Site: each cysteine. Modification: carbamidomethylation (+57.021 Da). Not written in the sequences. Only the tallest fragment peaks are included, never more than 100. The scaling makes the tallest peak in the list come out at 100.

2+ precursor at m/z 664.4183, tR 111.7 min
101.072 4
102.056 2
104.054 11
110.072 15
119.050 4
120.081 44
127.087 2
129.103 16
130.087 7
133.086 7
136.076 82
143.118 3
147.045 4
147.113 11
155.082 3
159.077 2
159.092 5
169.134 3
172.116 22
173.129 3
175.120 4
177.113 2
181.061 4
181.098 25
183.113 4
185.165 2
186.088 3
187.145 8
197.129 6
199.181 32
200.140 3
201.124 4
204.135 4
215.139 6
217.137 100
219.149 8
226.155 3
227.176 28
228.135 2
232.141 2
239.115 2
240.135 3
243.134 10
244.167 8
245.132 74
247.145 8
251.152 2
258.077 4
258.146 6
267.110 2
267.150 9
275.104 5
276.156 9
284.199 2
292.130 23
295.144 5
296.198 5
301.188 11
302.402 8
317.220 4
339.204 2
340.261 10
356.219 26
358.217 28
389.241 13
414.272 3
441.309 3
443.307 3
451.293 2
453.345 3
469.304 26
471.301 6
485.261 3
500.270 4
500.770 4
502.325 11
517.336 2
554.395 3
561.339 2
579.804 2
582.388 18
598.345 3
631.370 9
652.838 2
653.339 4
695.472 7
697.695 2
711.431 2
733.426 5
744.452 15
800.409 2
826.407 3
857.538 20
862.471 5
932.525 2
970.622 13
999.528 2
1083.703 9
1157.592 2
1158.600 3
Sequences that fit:
  MIIIIIEIIEK - almost certain, 99%
Elemental formula: C63H114N12O16S
Theoretical neutral mass: 1326.8196 Da
Intensity explained: 44%
Bond coverage: 9 of 10
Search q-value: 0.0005
Protein match: Plectin (PLEC, Q15149)
Species: Homo sapiens
Labelled peaks: 217.137 a2, 245.132 b2, 358.217 b3, 356.219 int IIE, 469.304 int IIIE, 857.538 y7, 129.103 y1-H2O, 744.452 y6, 970.622 y8, 389.241 y3, 147.113 y1, 502.325 y4, 104.054 imm. M, 340.261 int III, 276.156 y2, 631.370 y5, 1083.703 y9, 130.087 y1-NH3, 471.301 b4, 258.146 y2-H2O, 485.261 int EIIE, 453.345 int IIII, 443.307 a4, 102.056 imm. E
Apparently also in the isolation window: YQVFFFGTHETAFLGPK, charge 3, m/z 663.67; its peaks: 244.167 y2, 292.130 b2, 301.188 y3, 414.272 y4, 561.339 y5, 733.426 y7, 862.471 y8, 999.528 y9, 1157.592 y11

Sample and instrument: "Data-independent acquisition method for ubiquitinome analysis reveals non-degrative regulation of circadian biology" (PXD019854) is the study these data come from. The sample analysed here came from Homo sapiens. Sample details: strain: U2OS; material: cells; treatment: MG132 (proteasome inhibitor); dose: 10 µM; time: 4 h; medium: DMEM with 10% fetal bovine serum; extract: diGly (K-ε-GG) antibody enrichment; fraction: pool P2. The proteins were cleaved with trypsin. Run on Q Exactive, fragmented with HCD.